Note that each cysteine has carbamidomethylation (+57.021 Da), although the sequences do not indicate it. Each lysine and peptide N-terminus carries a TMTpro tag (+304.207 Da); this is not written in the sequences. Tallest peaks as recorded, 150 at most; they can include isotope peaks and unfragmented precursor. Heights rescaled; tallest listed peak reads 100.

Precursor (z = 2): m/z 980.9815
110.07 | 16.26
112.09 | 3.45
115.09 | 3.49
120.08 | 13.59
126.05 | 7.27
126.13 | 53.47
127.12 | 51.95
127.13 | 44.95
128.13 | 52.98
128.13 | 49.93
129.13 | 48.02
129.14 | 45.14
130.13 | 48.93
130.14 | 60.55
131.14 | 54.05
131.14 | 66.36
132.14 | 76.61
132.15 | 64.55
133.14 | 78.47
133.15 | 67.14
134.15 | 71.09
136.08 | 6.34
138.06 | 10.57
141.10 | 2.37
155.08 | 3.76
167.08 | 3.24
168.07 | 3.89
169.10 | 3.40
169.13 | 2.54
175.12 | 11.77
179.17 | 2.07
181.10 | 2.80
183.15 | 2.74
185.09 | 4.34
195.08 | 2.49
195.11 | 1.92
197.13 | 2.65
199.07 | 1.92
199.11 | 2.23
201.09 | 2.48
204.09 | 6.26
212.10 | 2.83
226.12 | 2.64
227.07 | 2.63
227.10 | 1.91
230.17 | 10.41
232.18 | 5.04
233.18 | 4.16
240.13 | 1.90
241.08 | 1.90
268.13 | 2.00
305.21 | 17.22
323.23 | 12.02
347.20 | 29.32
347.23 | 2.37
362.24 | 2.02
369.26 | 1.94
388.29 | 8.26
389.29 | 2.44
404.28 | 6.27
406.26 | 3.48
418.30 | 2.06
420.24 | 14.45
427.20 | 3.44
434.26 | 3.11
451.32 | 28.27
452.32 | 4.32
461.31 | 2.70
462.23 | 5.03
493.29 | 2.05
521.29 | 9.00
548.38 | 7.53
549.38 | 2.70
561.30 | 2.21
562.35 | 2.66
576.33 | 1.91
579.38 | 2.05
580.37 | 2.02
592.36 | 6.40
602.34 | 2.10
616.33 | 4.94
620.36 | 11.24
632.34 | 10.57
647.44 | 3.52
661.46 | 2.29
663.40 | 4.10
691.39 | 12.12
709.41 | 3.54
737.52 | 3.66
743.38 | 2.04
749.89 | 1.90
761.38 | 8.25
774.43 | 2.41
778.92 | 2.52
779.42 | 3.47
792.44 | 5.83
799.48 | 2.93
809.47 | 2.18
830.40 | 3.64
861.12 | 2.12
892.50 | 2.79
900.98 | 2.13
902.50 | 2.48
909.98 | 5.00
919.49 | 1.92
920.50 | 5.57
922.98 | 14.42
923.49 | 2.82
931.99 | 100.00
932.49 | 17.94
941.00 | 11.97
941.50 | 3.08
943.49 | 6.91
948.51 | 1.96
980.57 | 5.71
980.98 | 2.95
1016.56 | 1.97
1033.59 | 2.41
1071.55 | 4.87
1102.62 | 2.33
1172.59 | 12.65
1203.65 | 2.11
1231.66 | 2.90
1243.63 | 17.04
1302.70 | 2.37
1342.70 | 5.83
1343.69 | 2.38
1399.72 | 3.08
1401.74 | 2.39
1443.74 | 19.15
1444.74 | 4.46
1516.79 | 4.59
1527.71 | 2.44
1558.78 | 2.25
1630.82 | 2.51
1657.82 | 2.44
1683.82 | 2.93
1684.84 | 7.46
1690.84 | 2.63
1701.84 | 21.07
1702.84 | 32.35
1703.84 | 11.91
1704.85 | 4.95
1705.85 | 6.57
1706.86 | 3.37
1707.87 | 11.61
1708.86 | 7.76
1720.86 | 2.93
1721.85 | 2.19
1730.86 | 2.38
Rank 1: DTVATQLS(+79.97)EAVDATR [very high, 99%]
Modifications: phosphorylation on S8
Chemical formula: C72[13C]7H135N20[15N]2O33P
Backbone bonds with an ion: 13 of 14
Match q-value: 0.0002
Protein: Perilipin-3 (PLIN3, O60664)
Organism: Homo sapiens
Residues whose order the peaks leave open: A13-T14
Peak annotations: 931.99 (p-H3PO4(2+)) | 133.14 (reporter) | 132.14 (reporter) | 134.15 (reporter) | 133.15 (reporter) | 131.14 (reporter) | 132.15 (reporter) | 130.14 (reporter) | 131.14 (reporter) | 126.13 (reporter) | 128.13 (reporter) | 127.12 (reporter) | 128.13 (reporter) | 130.13 (reporter) | 129.13 (reporter) | 129.14 (reporter) | 127.13 (reporter) | 347.20 (y3) | 1443.74 (y14-H3PO4) | 932.49 (p-H3PO4(2+) isotope) | 305.21 (whole tag) | 1243.63 (y12-H3PO4) | 420.24 (b1) | 1172.59 (y11-H3PO4) | 691.39 (b4) | 175.12 (y1) | 620.36 (b3) | 632.34 (y6) | 521.29 (b2) | 761.38 (y7) | 943.49 (y9-H3PO4) | 592.36 (a3) | 1342.70 (y13-H3PO4) | 792.44 (b5) | 920.50 (b6) | 462.23 (y4) | 1071.55 (y10-H3PO4) | 1516.79 (b12-H3PO4) | 1444.74 (y14-H3PO4 isotope) | 663.40 (a4) | 830.40 (y8-H3PO4) | 112.09 (immonium R-NH3) | 980.98 (p(2+)) | 1231.66 (b9-H3PO4) | 892.50 (a6) | 201.09 (internal-EA) | 902.50 (b6-H2O) | 774.43 (b5-H2O) | 1033.59 (b7) | 1302.70 (b10-H3PO4) | 1102.62 (b8-H3PO4) | 561.30 (y5) | 493.29 (a2) | 1016.56 (b7-NH3)

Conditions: Origin (species): Homo sapiens. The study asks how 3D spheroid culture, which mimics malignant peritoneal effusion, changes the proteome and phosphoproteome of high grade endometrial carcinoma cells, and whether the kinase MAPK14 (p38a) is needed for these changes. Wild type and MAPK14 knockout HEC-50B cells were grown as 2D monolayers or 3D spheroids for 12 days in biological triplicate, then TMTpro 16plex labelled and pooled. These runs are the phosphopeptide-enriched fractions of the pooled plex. Sample details: strain: HEC-50B; material: cells; time: 12 days culture; extract: phosphopeptides (Fe-NTA enrichment); mixed conditions: wild type and MAPK14 knockout, 2D monolayer and 3D spheroid; fraction: 4. The sample was digested using trypsin. Acquisition details: instrument Orbitrap Exploris 480, fragmentation HCD.